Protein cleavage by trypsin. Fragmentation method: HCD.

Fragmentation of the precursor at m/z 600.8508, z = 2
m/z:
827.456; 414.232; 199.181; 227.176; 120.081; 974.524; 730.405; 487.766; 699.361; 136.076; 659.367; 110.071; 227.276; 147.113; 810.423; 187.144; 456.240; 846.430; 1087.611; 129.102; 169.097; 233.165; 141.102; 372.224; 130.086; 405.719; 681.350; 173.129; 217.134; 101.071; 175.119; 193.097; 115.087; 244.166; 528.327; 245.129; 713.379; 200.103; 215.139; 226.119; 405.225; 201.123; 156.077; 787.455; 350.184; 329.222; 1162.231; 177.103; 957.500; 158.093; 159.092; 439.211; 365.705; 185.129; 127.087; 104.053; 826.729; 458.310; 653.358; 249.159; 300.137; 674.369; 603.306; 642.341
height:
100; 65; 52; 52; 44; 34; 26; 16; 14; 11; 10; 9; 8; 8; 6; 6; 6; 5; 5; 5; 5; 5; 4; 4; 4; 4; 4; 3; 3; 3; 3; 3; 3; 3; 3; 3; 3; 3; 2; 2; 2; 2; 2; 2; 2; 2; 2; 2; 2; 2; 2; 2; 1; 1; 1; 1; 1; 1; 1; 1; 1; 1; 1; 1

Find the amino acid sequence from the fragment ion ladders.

The neutral mass is 1199.687 Da for the 2+ precursor at m/z 600.8508.

y series, C-terminal residue first, counted from water plus a proton (19.018):
y1 147.113: +128.095 = K
y3 372.224: +225.111 = a gap, perhaps P + Q
y4 528.327: +156.103 = R
y5 659.367: +131.040 = M
y6 730.405: +71.038 = A
y7 827.456: +97.051 = P
y8 974.524: +147.068 = F
y9 1087.611: +113.087 = L/I
Difference between MH+ and the last y ion: 113.08 = L/I

Partial sequence: LLFPAMR{225.111}K. L is written for L/I.

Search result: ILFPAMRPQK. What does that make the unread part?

225.111 Da is PQ, whose residues add up to 225.111.
Whole peptide: calculated 1199.685 Da, measured 1199.687.

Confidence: confident, 99%
What each peak is: y1 147.11, y3 372.22, y4 528.33, y5 659.37, y6 730.41, y6²⁺ 365.71, y7 827.46, y7²⁺ 414.23, y8 974.52, y8²⁺ 487.77, y9 1087.61, b2 227.18, y1-H2O 129.10, y1-NH3 130.09, y5-NH3 642.34, y6-NH3 713.38, y7-NH3 810.42, y7-NH3²⁺ 405.72, y8-NH3 957.50, a2 199.18, PA-CO internal 141.10, PA internal 169.10, FP-CO internal 217.13, PQ internal 226.12, FP internal 245.13, PAM internal 300.14, PAMR internal 456.24, PAMRPQ internal 681.35, Imm-Q 101.07, Imm-M 104.05, Imm-F 120.08